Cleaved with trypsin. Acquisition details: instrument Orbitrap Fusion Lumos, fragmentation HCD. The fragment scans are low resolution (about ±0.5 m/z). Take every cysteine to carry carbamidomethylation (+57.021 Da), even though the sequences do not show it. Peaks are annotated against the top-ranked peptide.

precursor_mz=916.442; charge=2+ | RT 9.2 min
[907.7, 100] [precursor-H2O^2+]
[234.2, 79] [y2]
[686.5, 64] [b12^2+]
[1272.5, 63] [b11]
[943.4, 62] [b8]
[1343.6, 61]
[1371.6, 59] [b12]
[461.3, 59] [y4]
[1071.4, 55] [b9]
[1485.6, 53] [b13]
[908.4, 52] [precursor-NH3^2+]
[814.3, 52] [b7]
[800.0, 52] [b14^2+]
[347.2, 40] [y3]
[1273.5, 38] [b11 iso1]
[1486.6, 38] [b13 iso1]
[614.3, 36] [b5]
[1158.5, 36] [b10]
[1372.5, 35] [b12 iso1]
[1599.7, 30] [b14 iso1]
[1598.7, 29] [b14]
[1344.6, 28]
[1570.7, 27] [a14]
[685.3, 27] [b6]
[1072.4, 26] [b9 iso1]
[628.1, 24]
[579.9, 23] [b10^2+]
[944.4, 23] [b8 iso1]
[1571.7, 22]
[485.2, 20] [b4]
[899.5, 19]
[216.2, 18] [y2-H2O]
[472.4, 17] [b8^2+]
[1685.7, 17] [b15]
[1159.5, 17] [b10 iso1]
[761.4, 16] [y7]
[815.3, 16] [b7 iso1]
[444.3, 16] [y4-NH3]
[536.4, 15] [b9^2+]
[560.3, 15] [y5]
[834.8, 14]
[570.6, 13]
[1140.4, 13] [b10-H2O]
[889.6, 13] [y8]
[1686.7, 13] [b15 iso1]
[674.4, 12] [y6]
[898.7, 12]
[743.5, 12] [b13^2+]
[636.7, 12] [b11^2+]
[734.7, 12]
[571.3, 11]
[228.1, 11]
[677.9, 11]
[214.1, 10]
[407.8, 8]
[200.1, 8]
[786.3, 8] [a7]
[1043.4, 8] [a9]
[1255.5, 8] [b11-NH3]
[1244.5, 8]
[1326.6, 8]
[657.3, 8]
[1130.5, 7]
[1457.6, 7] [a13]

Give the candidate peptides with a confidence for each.
1) RQAEEAEEQSNVNLSK [99%]

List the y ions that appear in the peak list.
y2, y3, y4, y5, y6, y7 and y8.